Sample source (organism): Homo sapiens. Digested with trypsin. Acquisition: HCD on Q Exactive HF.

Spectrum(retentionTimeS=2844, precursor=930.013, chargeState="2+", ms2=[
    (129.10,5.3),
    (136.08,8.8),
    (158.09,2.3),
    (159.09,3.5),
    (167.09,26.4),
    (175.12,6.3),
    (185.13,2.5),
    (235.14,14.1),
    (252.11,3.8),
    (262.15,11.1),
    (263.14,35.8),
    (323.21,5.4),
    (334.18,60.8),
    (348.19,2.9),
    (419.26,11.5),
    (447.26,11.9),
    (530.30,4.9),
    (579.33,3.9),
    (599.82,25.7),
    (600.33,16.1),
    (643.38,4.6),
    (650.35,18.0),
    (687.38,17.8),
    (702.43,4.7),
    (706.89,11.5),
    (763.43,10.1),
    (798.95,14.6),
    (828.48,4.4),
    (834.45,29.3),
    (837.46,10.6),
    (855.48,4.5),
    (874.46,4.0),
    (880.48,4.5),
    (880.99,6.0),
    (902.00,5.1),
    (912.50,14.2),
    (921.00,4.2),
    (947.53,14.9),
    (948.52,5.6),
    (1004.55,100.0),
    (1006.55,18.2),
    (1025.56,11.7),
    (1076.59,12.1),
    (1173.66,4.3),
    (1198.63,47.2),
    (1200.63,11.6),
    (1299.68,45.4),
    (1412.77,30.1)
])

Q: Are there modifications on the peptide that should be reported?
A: Yes. Present: carbamidomethylation on H7.

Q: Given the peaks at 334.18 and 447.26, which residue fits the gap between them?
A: The two peaks differ by 113.08; this matches leucine or isoleucine (L/I), residue mass 113.08.

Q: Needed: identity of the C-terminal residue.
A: R, that is, arginine.

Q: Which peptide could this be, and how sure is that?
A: VYAILTH(+57.02)GIFSGPAISR
Estimated confidence: fairly confident

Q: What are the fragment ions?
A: 1004.55 [y10+], 334.18 [b3+], 1198.63 [y11+], 1299.68 [y12+], 263.14 [b2+], 1412.77 [y13+], 834.45 [y8+], 599.82 [y11++], 650.35 [y12++], 687.38 [y7+], 947.53 [y9+], 798.95 [y15++], 912.50 [b8+], 235.14 [a2+], 447.26 [b4+], 419.26 [a4+], 706.89 [y13++], 262.15 [y2+], 837.46 [b7-H2O+], 763.43 [y14++], 136.08 [immonium Y], 175.12 [y1+], 880.99 [y16++ isotope], 643.38 [b6-H2O+], 855.48 [b7+], 880.48 [y16++], 921.00 [parent-H2O++], 252.11 [int H(+57.02)G], 348.19 [int YAI], 185.13 [int AI], 158.09 [y1-NH3+]